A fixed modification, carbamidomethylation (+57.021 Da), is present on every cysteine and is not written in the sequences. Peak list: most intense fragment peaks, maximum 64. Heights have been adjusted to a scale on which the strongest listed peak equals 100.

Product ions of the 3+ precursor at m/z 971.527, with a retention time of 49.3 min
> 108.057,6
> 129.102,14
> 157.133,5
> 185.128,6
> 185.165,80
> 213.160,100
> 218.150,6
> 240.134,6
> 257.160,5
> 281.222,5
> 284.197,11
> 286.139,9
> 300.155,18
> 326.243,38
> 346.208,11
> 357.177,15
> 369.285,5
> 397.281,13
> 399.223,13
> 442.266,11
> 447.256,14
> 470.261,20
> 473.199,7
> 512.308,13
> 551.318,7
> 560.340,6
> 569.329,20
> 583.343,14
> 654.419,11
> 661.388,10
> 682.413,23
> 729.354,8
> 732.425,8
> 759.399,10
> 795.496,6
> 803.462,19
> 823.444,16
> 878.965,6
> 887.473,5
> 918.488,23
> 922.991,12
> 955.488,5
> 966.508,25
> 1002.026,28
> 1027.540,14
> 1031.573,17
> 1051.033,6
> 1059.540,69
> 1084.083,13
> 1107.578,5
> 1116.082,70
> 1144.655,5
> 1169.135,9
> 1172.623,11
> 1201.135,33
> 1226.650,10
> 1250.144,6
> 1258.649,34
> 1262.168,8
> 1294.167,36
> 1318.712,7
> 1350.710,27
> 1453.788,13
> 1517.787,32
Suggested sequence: LVLADGLIDASAQKPEM[Oxidation]IIDAATLTGAAK
Estimated probability: 99%
Modifications: oxidation on M17; Monoisotopic mass: 2911.5576 Da; Bond coverage: 23 of 28; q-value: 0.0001; Precursor neutral mass: 2911.559 Da; Order not fixed by the main ion series: L1-V2, P15-M17, G26-A27, A28-K29
Fragment matches: y2 = 218.15, y4 = 346.21, y5 = 447.26, y6 = 560.34, y7 = 661.39, y8 = 732.43, y9 = 803.46, y10 = 918.49, y11 = 1031.57, y12 = 1144.66, y15 = 1517.79, y15++ = 759.40, y16++ = 823.44, y17++ = 887.47, y18++ = 922.99, y19++ = 966.51, y20++ = 1002.03, y21++ = 1059.54, y22++ = 1116.08, y23++ = 1172.62, y24++ = 1201.14, y25++ = 1258.65, y26++ = 1294.17, y27++ = 1350.71, b2 = 213.16, b3 = 326.24, b4 = 397.28, b5 = 512.31, b6 = 569.33, b7 = 682.41, b8 = 795.50, y1-H2O = 129.10, y15-CH4SO = 1453.79, y17-NH3++ = 878.97, y21-CH4SO++ = 1027.54, y21-NH3++ = 1051.03, y22-CH4SO++ = 1084.08, y22-NH3++ = 1107.58, y24-CH4SO++ = 1169.14, y25-CH4SO++ = 1226.65, y25-NH3++ = 1250.14, y26-CH4SO++ = 1262.17, y27-CH4SO++ = 1318.71, b6-H2O = 551.32, a2 = 185.17, a4 = 369.29, a7 = 654.42, internal LA-CO = 157.13, internal LA = 185.13, internal QK = 257.16, internal VLA = 284.20, internal DGL = 286.14, internal LAD = 300.16, internal LADG = 357.18, internal VLAD = 399.22

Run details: The protease here was trypsin. Spectra were acquired by HCD fragmentation; the instrument was Orbitrap Exploris 480.